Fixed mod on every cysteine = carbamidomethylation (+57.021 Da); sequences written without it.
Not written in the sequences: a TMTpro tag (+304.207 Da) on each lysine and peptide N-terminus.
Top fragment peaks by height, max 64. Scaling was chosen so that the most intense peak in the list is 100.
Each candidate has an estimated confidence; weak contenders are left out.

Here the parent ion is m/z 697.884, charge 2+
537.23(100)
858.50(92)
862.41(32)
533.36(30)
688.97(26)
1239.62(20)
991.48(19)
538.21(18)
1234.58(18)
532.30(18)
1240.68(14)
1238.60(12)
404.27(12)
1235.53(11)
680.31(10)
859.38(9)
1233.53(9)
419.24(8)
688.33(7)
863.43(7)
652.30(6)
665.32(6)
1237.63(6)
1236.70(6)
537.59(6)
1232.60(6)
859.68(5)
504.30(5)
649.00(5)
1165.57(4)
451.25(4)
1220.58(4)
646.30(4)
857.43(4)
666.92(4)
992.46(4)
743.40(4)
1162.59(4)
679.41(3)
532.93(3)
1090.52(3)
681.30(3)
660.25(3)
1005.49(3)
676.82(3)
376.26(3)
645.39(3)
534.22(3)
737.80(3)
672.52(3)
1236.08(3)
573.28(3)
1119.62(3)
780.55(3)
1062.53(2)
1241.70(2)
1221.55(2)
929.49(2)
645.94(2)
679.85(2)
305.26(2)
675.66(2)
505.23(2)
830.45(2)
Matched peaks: a1+ = 376.26 | b1+ = 404.27 | b2+ = 533.36 | b2+ isotope = 534.22 | y5+ = 537.23 | y6+ = 652.30 | p-H2O++ = 688.97 | b4+ = 743.40 | a5+ = 830.45 | b5+ = 858.50 | b5+ isotope = 859.38 | y8+ = 862.41 | y8+ isotope = 863.43 | y9+ = 991.48 | y9+ isotope = 992.46 | b6+ = 1005.49 | b7+ = 1062.53 | b8+ = 1119.62 | b9+ = 1220.58 | b9+ isotope = 1221.55
Shortlist:
1) VEPLDFGGTR, 99%
Chemical formula: C56[13C]7H100N14[15N]2O19
Cleavages seen: 8 of 9
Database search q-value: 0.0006

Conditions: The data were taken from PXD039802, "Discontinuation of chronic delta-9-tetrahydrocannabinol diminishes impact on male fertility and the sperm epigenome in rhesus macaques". Organism(s): Macaca mulatta. Conditions of this sample: run type: fraction series; material: seminal fluid; mixed conditions: pre-THC, moderate THC, heavy THC and post-discontinuation samples plus pooled reference. The peptides come from proteins digested with trypsin. Acquired on Orbitrap Fusion. Fragment m/z values are accurate only to about 0.5.